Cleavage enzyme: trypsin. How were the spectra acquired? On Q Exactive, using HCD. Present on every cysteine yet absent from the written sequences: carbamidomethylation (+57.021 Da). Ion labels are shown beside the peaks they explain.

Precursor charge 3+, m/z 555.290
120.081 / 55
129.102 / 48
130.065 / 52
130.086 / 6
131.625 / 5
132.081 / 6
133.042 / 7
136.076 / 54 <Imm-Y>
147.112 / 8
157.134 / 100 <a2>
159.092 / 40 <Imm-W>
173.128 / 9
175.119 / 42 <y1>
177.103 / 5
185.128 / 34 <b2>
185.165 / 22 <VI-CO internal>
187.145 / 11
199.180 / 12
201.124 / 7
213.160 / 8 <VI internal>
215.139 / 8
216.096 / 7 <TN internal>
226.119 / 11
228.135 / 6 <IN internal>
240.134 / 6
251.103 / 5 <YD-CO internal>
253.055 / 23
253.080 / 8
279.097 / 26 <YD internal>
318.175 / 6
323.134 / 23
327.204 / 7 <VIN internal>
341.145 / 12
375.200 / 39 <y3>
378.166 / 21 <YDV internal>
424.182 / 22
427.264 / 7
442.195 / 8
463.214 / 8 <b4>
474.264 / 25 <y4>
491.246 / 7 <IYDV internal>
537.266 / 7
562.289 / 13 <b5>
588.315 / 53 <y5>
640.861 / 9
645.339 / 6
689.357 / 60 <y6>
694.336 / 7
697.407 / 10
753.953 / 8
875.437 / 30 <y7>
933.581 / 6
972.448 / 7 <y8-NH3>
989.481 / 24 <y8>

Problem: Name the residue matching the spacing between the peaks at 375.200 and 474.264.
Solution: The two peaks differ by 99.064; this matches valine (V), residue mass 99.068.

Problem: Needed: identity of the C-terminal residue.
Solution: Arginine, symbol R.

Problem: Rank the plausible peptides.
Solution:
  AIYDVINWTNVAER - 0.90

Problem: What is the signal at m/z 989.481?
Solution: The peak at m/z 989.481 is assigned to y8, which represents the last 8 residues (NWTNVAER), charge 1+.

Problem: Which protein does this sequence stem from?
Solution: Superoxide dismutase (NEMVEDRAFT_v1g236349, A7RHP7), residues 202 to 215.

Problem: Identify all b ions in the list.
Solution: b2, b4 and b5.